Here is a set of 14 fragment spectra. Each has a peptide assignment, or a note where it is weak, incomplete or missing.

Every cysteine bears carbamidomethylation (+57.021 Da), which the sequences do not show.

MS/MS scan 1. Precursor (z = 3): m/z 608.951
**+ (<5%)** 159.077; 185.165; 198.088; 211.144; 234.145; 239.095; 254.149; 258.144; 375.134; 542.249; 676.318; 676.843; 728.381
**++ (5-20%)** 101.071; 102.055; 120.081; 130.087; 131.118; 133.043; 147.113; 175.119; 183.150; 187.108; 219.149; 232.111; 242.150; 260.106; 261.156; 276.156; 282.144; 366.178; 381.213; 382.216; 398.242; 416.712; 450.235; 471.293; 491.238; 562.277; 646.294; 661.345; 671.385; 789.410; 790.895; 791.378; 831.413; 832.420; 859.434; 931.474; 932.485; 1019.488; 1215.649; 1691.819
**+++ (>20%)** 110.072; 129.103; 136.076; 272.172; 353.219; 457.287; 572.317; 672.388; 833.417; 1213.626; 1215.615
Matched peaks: [(101.071, "immonium Q"), (102.055, "immonium E"), (129.103, "y1-H2O"), (130.087, "y1-NH3"), (136.076, "immonium Y"), (147.113, "y1"), (159.077, "b2"), (261.156, "y2"), (471.293, "y4"), (859.434, "y7")]
Peptide call: GTYETTNQAMQEPLNK 90%

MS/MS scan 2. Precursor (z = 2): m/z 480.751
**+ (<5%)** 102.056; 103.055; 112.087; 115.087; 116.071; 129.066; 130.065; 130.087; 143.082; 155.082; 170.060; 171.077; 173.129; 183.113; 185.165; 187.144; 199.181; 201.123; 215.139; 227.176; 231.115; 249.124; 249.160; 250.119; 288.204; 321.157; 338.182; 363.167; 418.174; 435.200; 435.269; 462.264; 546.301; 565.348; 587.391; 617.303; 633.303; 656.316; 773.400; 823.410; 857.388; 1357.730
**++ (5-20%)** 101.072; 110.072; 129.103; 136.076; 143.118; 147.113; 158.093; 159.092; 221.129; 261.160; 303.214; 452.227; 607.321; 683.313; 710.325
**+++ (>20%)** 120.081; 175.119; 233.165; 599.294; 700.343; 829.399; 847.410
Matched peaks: [(112.087, "immonium R-NH3"), (120.081, "immonium F"), (136.076, "immonium Y"), (158.093, "y1-NH3"), (175.119, "y1"), (221.129, "int FT-CO"), (231.115, "int FT-H2O"), (233.165, "a2"), (249.124, "int FT"), (261.160, "b2"), (321.157, "y2-NH3"), (338.182, "y2"), (363.167, "int TFN"), (435.200, "y3-NH3"), (452.227, "y3"), (599.294, "y4"), (683.313, "y5-NH3"), (700.343, "y5"), (829.399, "y6-H2O"), (847.410, "y6")]
Peptide call: LFTFNYR 99%

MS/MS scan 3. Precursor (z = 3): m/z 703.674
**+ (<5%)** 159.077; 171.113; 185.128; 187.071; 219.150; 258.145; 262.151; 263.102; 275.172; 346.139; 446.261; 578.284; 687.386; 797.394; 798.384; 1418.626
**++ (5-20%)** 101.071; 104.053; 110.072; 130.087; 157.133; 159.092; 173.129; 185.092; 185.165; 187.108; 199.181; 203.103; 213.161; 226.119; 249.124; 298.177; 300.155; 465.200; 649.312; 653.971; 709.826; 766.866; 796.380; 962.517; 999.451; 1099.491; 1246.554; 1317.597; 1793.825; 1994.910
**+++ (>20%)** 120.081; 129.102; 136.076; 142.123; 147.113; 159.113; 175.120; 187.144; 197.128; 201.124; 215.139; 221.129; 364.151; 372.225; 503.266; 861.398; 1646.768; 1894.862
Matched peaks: [(101.071, "immonium Q"), (104.053, "immonium M"), (110.072, "immonium H"), (120.081, "immonium F"), (129.102, "y1-H2O"), (130.087, "y1-NH3"), (147.113, "y1"), (159.092, "immonium W"), (185.092, "int TT-H2O"), (187.144, "a2"), (197.128, "b2-H2O"), (203.103, "int TT"), (215.139, "b2"), (221.129, "int TF-CO"), (226.119, "int PQ"), (249.124, "int TF"), (258.145, "y2-NH3"), (263.102, "int FD"), (275.172, "y2"), (298.177, "b3-H2O"), (346.139, "int TFD-H2O"), (364.151, "int TFD"), (372.225, "y3"), (465.200, "int TTFD"), (503.266, "y4"), (578.284, "b5"), (709.826, "y12++"), (861.398, "y7"), (1099.491, "y9"), (1246.554, "y10"), (1317.597, "y11"), (1418.626, "y12"), (1646.768, "y14"), (1793.825, "y15"), (1894.862, "y16")]
Peptide call: ITTFDITAFTHGWDMPQK 99%

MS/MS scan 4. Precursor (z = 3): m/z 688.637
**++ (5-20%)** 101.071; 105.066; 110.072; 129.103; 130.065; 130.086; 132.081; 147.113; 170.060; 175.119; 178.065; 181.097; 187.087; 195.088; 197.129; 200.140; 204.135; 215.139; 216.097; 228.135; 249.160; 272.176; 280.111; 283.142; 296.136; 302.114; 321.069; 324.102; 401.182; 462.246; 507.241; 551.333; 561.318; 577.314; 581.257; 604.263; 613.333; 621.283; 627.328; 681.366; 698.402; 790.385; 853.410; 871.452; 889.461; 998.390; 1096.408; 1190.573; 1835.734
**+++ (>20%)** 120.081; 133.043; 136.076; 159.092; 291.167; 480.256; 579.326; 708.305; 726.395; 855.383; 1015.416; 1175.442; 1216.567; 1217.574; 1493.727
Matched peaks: [(110.072, "immonium H"), (120.081, "immonium F"), (129.103, "y1-H2O"), (130.086, "y1-NH3"), (133.043, "immonium C(cam)"), (136.076, "immonium Y"), (147.113, "y1"), (195.088, "b2"), (197.129, "int TL-H2O"), (204.135, "y2"), (215.139, "int TL"), (216.097, "int NT"), (291.167, "y3"), (296.136, "b3"), (321.069, "int CC"), (324.102, "int YC"), (462.246, "b5-H2O"), (480.256, "b5"), (507.241, "y5"), (551.333, "a6"), (561.318, "b6-H2O"), (579.326, "b6"), (604.263, "y6-NH3"), (621.283, "y6"), (698.402, "a7"), (726.395, "b7"), (855.383, "y8"), (871.452, "b8-H2O"), (889.461, "b8"), (998.390, "y9-NH3"), (1015.416, "y9"), (1175.442, "y10")]
Peptide call: GHTLAVFYCCFSNTDSGK 99%

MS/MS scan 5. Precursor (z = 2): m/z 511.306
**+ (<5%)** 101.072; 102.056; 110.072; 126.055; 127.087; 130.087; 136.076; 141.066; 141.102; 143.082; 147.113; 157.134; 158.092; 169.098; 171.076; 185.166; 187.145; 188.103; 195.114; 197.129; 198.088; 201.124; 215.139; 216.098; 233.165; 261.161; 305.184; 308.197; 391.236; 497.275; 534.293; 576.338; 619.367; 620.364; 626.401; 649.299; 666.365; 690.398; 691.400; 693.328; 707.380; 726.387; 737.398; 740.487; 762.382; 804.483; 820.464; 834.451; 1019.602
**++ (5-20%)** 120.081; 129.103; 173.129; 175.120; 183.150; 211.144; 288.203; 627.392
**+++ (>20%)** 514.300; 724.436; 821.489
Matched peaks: [(102.056, "immonium E"), (158.092, "y1-NH3"), (173.129, "a2"), (175.120, "y1"), (183.150, "int PI-CO"), (195.114, "int PP"), (197.129, "int VP"), (201.124, "b2"), (211.144, "int PI"), (288.203, "y2"), (308.197, "int PPI"), (497.275, "y4-NH3"), (514.300, "y4"), (534.293, "int PPIPE"), (724.436, "y6"), (821.489, "y7")]
Peptide call: TVPPIPELR 99%

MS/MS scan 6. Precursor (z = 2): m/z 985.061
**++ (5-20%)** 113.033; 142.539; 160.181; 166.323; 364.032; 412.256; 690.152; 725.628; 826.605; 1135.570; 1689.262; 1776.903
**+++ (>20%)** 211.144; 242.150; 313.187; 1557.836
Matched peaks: [(211.144, "int PL"), (242.150, "b2"), (313.187, "b3"), (412.256, "b4"), (1135.570, "y11")]
Peptide call: IQAVPLVLGTFVEAVEAGR 60%; alternatively anything else 40%

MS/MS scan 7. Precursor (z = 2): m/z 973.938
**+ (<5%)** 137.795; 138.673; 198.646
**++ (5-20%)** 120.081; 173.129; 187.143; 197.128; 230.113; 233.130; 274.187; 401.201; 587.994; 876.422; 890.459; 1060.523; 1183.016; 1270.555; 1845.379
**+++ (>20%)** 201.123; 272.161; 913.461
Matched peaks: [(120.081, "immonium F"), (187.143, "a2"), (197.128, "b2-H2O"), (274.187, "y2"), (401.201, "b4"), (876.422, "y7"), (1270.555, "y10")]
Peptide call: LTADEFACYWTAEDVR 90%

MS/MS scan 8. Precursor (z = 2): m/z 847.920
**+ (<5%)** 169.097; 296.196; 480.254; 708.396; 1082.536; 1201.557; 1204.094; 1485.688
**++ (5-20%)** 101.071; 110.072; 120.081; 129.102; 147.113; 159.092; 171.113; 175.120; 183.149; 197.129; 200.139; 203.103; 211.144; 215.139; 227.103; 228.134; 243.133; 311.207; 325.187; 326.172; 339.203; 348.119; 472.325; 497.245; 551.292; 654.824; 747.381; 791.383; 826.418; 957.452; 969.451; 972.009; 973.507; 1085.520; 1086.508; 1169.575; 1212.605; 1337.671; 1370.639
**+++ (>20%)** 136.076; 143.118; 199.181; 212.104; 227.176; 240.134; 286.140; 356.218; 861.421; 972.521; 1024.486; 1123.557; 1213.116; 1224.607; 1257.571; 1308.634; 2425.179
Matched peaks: [(101.071, "immonium Q"), (120.081, "immonium F"), (175.120, "y1"), (183.149, "a2"), (211.144, "b2"), (325.187, "b3"), (480.254, "y4"), (551.292, "y5"), (791.383, "y15++"), (826.418, "y7"), (957.452, "y8"), (1085.520, "y10"), (1257.571, "y12"), (1370.639, "y13")]
Peptide call: LPNLGDGAMFQATFGR 90%

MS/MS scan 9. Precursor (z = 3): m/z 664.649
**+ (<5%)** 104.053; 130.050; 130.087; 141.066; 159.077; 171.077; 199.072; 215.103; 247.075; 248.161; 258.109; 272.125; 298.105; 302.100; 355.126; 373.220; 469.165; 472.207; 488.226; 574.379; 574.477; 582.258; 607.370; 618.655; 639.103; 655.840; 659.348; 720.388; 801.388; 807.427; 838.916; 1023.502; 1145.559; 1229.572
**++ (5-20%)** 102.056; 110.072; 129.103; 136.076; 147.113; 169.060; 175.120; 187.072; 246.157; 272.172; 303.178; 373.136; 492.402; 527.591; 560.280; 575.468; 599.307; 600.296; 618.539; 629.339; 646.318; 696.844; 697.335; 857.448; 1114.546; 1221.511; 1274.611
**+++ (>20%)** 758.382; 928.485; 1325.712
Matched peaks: [(102.056, "a1"), (110.072, "immonium H"), (129.103, "y1-H2O"), (130.087, "y1-NH3"), (136.076, "immonium Y"), (147.113, "y1"), (159.077, "a2"), (169.060, "b2-H2O"), (187.072, "b2"), (298.105, "b3-H2O"), (355.126, "b4-H2O"), (373.136, "b4"), (469.165, "b5-H2O"), (582.258, "b6-H2O"), (646.318, "y11++"), (696.844, "y12++"), (838.916, "y15++"), (1145.559, "y10-H2O"), (1274.611, "y11-NH3")]
Peptide call: EGEGNLTQETGDHSVYKK 90%

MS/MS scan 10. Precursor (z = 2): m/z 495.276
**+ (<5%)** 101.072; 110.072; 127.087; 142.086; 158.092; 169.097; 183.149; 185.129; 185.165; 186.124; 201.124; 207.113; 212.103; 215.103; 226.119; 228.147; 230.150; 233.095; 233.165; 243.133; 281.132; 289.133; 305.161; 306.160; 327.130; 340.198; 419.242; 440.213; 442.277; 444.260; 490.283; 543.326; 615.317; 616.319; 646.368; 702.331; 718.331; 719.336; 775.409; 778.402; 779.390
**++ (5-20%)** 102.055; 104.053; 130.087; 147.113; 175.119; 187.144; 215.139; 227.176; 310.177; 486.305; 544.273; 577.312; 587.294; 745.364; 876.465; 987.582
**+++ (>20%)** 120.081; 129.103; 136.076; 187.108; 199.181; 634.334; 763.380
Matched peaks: [(102.055, "immonium E"), (104.053, "immonium M"), (158.092, "y1-NH3"), (175.119, "y1"), (185.129, "int AI"), (199.181, "a2"), (215.139, "int LE-CO"), (227.176, "b2"), (243.133, "int LE"), (289.133, "y2-NH3"), (306.160, "y2"), (419.242, "y3"), (490.283, "y4"), (577.312, "y5"), (616.319, "y6-H2O"), (634.334, "y6"), (745.364, "y7-H2O"), (763.380, "y7"), (876.465, "y8")]
Peptide call: LLEGSAIMR 99%

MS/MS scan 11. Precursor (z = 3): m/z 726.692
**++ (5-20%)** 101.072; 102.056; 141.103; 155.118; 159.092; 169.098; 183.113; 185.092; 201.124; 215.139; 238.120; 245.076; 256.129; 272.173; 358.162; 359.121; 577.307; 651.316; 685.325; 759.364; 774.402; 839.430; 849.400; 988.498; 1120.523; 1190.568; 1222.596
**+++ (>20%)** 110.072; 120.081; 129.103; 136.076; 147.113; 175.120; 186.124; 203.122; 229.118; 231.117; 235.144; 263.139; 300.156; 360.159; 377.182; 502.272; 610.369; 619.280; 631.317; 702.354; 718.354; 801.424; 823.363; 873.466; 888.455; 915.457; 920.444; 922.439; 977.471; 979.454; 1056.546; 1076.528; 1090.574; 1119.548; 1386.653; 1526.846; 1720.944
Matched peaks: [(101.072, "immonium Q"), (102.056, "immonium E"), (120.081, "immonium F"), (175.120, "y1"), (201.124, "a2"), (229.118, "b2"), (238.120, "int SPA-H2O"), (256.129, "int SPA"), (300.156, "int VAE"), (502.272, "y4"), (631.317, "y5"), (685.325, "y6-NH3"), (702.354, "y6"), (801.424, "y7"), (888.455, "y8"), (1056.546, "y10")]
Peptide call: LDTTATFTPSSPASVAEQQAR 90%

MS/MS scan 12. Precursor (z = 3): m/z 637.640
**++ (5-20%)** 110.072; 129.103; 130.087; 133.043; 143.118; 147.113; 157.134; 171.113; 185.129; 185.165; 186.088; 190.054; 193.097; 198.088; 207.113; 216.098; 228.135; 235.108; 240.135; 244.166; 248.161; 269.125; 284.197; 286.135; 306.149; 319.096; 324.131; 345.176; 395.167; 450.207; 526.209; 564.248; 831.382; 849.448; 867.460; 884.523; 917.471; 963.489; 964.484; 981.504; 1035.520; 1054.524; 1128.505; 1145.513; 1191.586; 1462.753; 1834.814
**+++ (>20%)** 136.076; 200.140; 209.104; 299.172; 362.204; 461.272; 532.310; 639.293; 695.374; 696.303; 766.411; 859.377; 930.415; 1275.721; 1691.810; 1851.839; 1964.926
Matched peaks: [(110.072, "immonium H"), (129.103, "y1-H2O"), (130.087, "y1-NH3"), (136.076, "immonium Y"), (143.118, "int LG-CO"), (147.113, "y1"), (171.113, "int LG"), (186.088, "int AN"), (198.088, "b4++"), (207.113, "int YA-CO"), (209.104, "b2"), (216.098, "int NT"), (235.108, "int YA"), (248.161, "y2"), (324.131, "b3"), (345.176, "y3-NH3"), (362.204, "y3"), (395.167, "b4"), (461.272, "y4"), (526.209, "b5"), (532.310, "y5"), (564.248, "b11-H2O++"), (639.293, "b6"), (695.374, "y6"), (766.411, "y7"), (831.382, "a8"), (849.448, "y8-H2O"), (859.377, "b8"), (867.460, "y8"), (930.415, "b9"), (963.489, "y9-H2O"), (964.484, "y9-NH3"), (981.504, "y9"), (1035.520, "y10-NH3"), (1145.513, "b11")]
Peptide call: AHDAMLGYANTAYAVNTK 99%

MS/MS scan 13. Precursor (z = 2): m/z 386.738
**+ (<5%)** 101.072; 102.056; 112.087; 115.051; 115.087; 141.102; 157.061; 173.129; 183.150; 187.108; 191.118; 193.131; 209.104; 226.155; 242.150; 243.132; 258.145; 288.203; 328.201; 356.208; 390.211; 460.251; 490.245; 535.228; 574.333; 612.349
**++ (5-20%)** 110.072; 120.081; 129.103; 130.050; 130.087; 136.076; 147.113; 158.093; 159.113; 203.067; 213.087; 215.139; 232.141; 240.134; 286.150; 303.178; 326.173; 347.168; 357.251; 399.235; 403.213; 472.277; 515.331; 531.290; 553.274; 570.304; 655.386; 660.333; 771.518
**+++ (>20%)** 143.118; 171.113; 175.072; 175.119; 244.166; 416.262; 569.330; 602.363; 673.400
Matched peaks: [(101.072, "immonium Q"), (112.087, "immonium R-NH3"), (143.118, "a2"), (158.093, "y1-NH3"), (159.113, "int SV-CO"), (171.113, "b2"), (175.119, "y1"), (187.108, "int SV"), (240.134, "b3-H2O"), (242.150, "int LQ"), (258.145, "b3"), (286.150, "y2-NH3"), (303.178, "y2"), (328.201, "y6-H2O++"), (399.235, "y3-NH3"), (416.262, "y3"), (515.331, "y4"), (602.363, "y5"), (655.386, "y6-H2O"), (673.400, "y6")]
Peptide call: VASVLQR 90%

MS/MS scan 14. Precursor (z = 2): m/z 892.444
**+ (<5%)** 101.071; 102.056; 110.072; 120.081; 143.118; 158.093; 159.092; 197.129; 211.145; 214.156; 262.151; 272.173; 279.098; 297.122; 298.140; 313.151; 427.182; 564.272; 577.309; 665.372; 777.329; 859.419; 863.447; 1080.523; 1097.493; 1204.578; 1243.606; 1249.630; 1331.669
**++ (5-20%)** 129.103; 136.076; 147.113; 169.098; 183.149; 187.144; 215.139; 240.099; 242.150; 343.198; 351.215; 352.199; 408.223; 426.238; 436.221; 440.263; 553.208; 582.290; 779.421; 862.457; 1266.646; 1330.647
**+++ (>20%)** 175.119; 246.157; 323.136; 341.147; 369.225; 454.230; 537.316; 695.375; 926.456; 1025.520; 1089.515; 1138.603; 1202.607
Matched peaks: [(101.071, "immonium Q"), (136.076, "immonium Y"), (158.093, "y1-NH3"), (169.098, "int PA"), (175.119, "y1"), (187.144, "int TL-CO"), (197.129, "int TL-H2O"), (214.156, "int LQ-CO"), (215.139, "int TL"), (240.099, "b2"), (242.150, "int LQ"), (272.173, "y2"), (313.151, "a3"), (323.136, "b3-H2O"), (341.147, "b3"), (343.198, "int QTL"), (351.215, "y3-H2O"), (352.199, "y3-NH3"), (369.225, "y3"), (426.238, "a4"), (436.221, "b4-H2O"), (440.263, "y4"), (454.230, "b4"), (537.316, "y5"), (553.208, "int YM(ox)NQ"), (582.290, "b5"), (665.372, "y6"), (695.375, "b6"), (779.421, "y7"), (862.457, "y8-CH4SO"), (926.456, "y8"), (1025.520, "y9-CH4SO"), (1089.515, "y9"), (1138.603, "y10-CH4SO"), (1202.607, "y10")]
Peptide call: (pyro)-QQTLQLYM(ox)NQPAPPR 99%

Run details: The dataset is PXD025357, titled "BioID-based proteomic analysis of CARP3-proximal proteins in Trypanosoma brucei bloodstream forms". The biological source of the sample is Trypanosoma brucei. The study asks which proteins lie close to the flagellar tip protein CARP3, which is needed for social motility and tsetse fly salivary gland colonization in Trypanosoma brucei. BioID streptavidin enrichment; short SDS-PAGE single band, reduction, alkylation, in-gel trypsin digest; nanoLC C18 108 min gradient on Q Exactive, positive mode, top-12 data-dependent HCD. Enzyme: trypsin. Note that the instrument was Q Exactive. Processing: isotope clusters collapsed and converted to charge 1; other peaks left as measured.